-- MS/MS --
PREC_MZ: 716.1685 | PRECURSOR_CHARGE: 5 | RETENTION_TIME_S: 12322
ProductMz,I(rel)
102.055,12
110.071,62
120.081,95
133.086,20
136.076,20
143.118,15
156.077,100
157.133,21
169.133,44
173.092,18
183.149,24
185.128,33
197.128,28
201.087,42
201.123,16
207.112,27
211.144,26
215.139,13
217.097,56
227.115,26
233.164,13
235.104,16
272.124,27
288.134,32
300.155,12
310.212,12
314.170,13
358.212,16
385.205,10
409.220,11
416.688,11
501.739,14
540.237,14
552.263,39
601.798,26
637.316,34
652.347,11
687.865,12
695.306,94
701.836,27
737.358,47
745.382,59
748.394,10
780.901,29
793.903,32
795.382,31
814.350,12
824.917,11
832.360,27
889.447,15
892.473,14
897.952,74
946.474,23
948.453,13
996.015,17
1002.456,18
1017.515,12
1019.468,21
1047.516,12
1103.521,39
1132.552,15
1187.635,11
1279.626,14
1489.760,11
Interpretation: FSAPLFLSHPHFLNADPVLAEAVTGLHPNQEAH - 0.90
Calculated monoisotopic mass: 3575.7950 Da
Matched intensity: 79%
Protein: Scavenger receptor class B member 1 (SCARB1, Q8WTV0)
Position in protein: 336-368
Protein's organism: Homo sapiens
Residues whose order the peaks leave open: F1-S2, A3-D16, G25-L26, P28-E31
Labelled peaks: imm(E) (102.06), imm(H) (110.07), imm(F) (120.08), y1 (156.08), internal-LA-28 (157.13), internal-PV-28 (169.13), internal-AE-28 (173.09), internal-PL-28 (183.15), internal-LA (185.13), internal-PV (197.13), internal-AE (201.09), internal-LS (201.12), a2 (207.11), internal-PL (211.14), b2-18 (217.10), y2 (227.12), b2 (235.10), internal-AEA (272.12), b3-18 (288.13), internal-EAV (300.16), internal-PVL (310.21), internal-LAE (314.17), internal-PLF (358.21), internal-LAEA (385.21), internal-TGLH (409.22), y7(2+) (416.69), y9(2+) (501.74), internal-PNQEA (540.24), y10(2+) (552.26), y11(2+) (601.80), y12(2+) (637.32), y6 (695.31), y13(2+) (701.84), y14(2+) (737.36), y15(2+) (793.90), y7-18 (814.35), y7 (832.36), b16-17(2+) (889.45), b16(2+) (897.95), b17(2+) (946.47), b18(2+) (996.02), y9 (1002.46), y10 (1103.52)

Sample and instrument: The sample was sourced from Homo sapiens. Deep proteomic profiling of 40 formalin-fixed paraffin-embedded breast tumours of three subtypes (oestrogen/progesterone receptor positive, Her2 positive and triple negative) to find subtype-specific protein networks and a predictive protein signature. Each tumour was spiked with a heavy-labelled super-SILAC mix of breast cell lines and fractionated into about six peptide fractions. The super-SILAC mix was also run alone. Fragmented by HCD.